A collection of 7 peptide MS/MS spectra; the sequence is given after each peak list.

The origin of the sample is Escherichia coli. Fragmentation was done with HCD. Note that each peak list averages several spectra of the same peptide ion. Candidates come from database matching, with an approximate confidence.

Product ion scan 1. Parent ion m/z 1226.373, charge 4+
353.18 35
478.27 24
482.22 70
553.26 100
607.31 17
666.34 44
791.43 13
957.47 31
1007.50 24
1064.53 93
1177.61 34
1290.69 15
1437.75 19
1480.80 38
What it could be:
* Q[-17.0265]IQEALQYANQAQVTKPQIQQTGEDITQDTLFLLGSEALESMIK [strong, 90%]
Modifications: cyclisation to pyroglutamate on Q1
Fragment assignments:
- y4, 478.27
- y5, 607.31
- y7, 791.43
- y9, 1007.50
- y10, 1064.53
- y11, 1177.61
- y12, 1290.69
- y13, 1437.75
- b3, 353.18
- b4, 482.22
- b5, 553.26
- b6, 666.34
- b8, 957.47

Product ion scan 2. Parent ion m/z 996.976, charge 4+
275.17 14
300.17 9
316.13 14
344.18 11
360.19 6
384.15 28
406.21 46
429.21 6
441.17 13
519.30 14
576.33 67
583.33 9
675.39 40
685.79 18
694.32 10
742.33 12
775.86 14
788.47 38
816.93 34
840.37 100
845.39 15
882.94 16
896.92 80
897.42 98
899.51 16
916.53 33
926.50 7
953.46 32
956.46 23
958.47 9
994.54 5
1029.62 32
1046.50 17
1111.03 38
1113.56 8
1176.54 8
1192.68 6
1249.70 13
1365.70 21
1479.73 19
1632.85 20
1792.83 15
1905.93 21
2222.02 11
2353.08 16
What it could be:
* Q[-17.0265]VVPDYEHLHDAYELLWEMPGN[+0.9840]DGYLQLVGIMQK [very strong, 99%]
Modifications: cyclisation to pyroglutamate on Q1 and deamidation on N22
Fragment assignments:
- y2, 275.17
- y3, 406.21
- y4, 519.30
- y5, 576.33
- y6, 675.39
- y7, 788.47
- y8, 916.53
- y9, 1029.62
- y10, 1192.68
- y11, 1249.70
- y16^2, 882.94
- b12^2, 694.32
- b13^2, 775.86
- b14^2, 840.37
- b15, 1792.83
- b15^2, 896.92
- b16, 1905.93
- b16^2, 953.46
- b17^2, 1046.50
- b18^2, 1111.03
- b19^2, 1176.54
- y8-NH3, 899.51
- int(LW), 300.17
- int(WE), 316.13
- int(LWE), 429.21
- b15^2 M+1, 897.42

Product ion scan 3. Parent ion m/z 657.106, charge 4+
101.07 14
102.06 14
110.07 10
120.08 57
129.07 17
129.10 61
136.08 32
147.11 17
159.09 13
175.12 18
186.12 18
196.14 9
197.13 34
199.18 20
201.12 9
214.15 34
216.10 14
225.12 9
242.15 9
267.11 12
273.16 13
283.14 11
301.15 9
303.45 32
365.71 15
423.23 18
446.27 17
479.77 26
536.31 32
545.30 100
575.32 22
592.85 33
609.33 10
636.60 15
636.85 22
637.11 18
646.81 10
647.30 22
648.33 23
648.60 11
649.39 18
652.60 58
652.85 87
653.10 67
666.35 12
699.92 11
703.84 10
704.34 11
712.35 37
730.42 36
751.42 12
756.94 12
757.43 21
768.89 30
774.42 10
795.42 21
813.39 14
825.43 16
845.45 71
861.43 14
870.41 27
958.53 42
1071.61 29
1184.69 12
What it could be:
* QIDIRGM[+15.9949]GPENTLILIDGKPVSSR [very strong, 99%]
Modifications: oxidation on M7
Fragment assignments:
- y1, 175.12
- y5, 545.30
- y5^2, 273.16
- y7, 730.42
- y7^2, 365.71
- y8, 845.45
- y8^2, 423.23
- y9, 958.53
- y9^2, 479.77
- y10, 1071.61
- y10^2, 536.31
- y11, 1184.69
- y11^2, 592.85
- y12^2, 649.39
- y13^2, 699.92
- y14^2, 756.94
- y22^3, 795.42
- b2, 242.15
- b2-NH3, 225.12
- b5-NH3, 609.33
- b6-NH3, 666.35
- b7-NH3, 813.39
- b8-NH3, 870.41
- b13-H2O^2, 712.35
- b14-H2O^2, 768.89
- b15-H2O^2, 825.43
- a1, 101.07
- a2, 214.15
- precursor-H2O^4, 652.60
- precursor-NH3^4, 652.85
- int(GK), 186.12
- int(PV), 197.13
- int(NT), 216.10
- int(DGK), 301.15
- imm(E), 102.06
- precursor-NH3^4 M+1, 653.10

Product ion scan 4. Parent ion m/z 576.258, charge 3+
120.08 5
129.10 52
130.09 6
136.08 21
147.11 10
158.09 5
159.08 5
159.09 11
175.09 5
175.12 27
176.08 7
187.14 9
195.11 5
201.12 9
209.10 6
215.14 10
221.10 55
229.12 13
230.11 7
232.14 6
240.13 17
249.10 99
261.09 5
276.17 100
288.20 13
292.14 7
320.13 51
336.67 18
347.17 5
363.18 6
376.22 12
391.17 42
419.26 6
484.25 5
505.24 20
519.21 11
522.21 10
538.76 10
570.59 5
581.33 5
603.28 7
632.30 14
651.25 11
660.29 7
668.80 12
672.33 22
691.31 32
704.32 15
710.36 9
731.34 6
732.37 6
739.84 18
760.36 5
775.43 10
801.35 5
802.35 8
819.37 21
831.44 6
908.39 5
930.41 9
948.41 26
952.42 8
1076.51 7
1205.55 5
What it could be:
* Q[-17.0265]HAAMEKEQWNDTR [very strong, 99%]
Modifications: cyclisation to pyroglutamate on Q1
Fragment assignments:
- y1, 175.12
- y2, 276.17
- y4, 505.24
- y5, 691.31
- y6, 819.37
- y7, 948.41
- y8, 1076.51
- y8^2, 538.76
- y9, 1205.55
- y9^2, 603.28
- y11^2, 704.32
- y12^2, 739.84
- b2, 249.10
- b3, 320.13
- b4, 391.17
- b5, 522.21
- b6, 651.25
- b8, 908.39
- y1-NH3, 158.09
- y6-H2O, 801.35
- y6-NH3, 802.35
- y7-H2O, 930.41
- a2, 221.10
- a3, 292.14
- a4, 363.18
- precursor-NH3^3, 570.59
- int(HA), 209.10
- int(ME), 261.09
- imm(W), 159.09

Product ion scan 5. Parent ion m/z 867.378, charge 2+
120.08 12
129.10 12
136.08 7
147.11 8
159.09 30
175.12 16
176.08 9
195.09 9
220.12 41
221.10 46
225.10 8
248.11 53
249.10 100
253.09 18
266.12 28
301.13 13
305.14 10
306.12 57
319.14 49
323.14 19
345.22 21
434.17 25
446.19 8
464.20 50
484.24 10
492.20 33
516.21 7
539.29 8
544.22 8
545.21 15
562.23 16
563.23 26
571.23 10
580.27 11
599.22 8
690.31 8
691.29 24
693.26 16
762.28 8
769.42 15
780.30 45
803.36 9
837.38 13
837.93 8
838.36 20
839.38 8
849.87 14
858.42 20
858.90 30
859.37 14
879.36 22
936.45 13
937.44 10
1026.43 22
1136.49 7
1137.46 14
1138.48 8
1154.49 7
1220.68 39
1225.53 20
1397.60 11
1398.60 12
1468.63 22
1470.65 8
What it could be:
* QHGWAQFVSMQDHY [very strong, 99%]
Modifications: none
Fragment assignments:
- y2, 319.14
- y3, 434.17
- y4, 562.23
- y5, 693.26
- y6, 780.30
- y7, 879.36
- y8, 1026.43
- y9, 1154.49
- y10, 1225.53
- y12, 1468.63
- y13^2, 803.36
- b2, 266.12
- b3, 323.14
- b5, 580.27
- y2-H2O, 301.13
- y4-H2O, 544.22
- y6-H2O, 762.28
- y9-H2O, 1136.49
- y9-NH3, 1137.46
- b2-H2O, 248.11
- b2-NH3, 249.10
- b3-H2O, 305.14
- b3-NH3, 306.12
- b4-NH3, 492.20
- b5-NH3, 563.23
- b6-H2O, 690.31
- b6-NH3, 691.29
- b7-H2O, 837.38
- b7-NH3, 838.36
- b8-H2O, 936.45
- b8-NH3, 937.44
- b12-H2O, 1397.60
- b12-NH3, 1398.60
- int(HG), 195.09
- int(DH-CO), 225.10
- int(DH), 253.09
- imm(F), 120.08
- imm(Y), 136.08
- imm(W), 159.09
- b7-NH3 M+1, 839.38
- y9-NH3 M+1, 1138.48

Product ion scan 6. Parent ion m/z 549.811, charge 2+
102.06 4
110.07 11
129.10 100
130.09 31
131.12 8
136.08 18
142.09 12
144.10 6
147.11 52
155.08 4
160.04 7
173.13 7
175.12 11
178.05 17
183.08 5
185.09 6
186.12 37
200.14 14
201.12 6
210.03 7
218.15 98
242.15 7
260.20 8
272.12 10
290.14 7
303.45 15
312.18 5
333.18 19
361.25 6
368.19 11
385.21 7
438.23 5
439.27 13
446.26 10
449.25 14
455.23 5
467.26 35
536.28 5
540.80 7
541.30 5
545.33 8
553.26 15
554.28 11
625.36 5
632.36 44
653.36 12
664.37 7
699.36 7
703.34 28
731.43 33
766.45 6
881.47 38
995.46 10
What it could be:
* Q[-17.0265]AGKVSVIDAK [very strong, 99%]
Modifications: cyclisation to pyroglutamate on Q1
Fragment assignments:
- y1, 147.11
- y2, 218.15
- y3, 333.18
- y4, 446.26
- y5, 545.33
- y6, 632.36
- y7, 731.43
- b2, 183.08
- b4, 368.19
- b5, 467.26
- b7, 653.36
- b8, 766.45
- b9, 881.47
- y1-H2O, 129.10
- y1-NH3, 130.09
- y2-H2O, 200.14
- y2-NH3, 201.12
- b5-H2O, 449.25
- b6-H2O, 536.28
- a2, 155.08
- a5, 439.27
- a7, 625.36
- precursor-H2O^2, 540.80
- precursor-NH3^2, 541.30
- int(GK), 186.12

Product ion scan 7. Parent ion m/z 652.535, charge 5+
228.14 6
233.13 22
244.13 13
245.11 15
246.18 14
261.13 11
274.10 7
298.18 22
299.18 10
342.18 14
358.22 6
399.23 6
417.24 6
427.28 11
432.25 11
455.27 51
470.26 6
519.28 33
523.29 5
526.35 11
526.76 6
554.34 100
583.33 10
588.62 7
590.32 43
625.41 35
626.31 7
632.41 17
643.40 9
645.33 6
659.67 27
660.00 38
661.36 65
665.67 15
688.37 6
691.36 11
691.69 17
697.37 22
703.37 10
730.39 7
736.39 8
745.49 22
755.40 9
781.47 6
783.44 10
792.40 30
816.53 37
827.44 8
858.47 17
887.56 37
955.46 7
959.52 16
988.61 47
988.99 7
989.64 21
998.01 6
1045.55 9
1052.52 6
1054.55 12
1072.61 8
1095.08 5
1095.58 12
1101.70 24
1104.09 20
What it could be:
* QMAVEIGREHTLFMHLTLVPYMAASGEVK [strong, 90%]
Modifications: none
Fragment assignments:
- y2, 246.18
- y4, 432.25
- y5, 519.28
- y6, 590.32
- y7, 661.36
- y8, 792.40
- y9, 955.46
- y10, 1052.52
- y10^2, 526.76
- b17^2, 998.01
- b17^3, 665.67
- b18^2, 1054.55
- b18^3, 703.37
- b19^2, 1104.09
- b19^3, 736.39
- b18-H2O^2, 1045.55
- b19-H2O^2, 1095.08
- b19-NH3^2, 1095.58
- int(SGE), 274.10
- int(VEIG), 399.23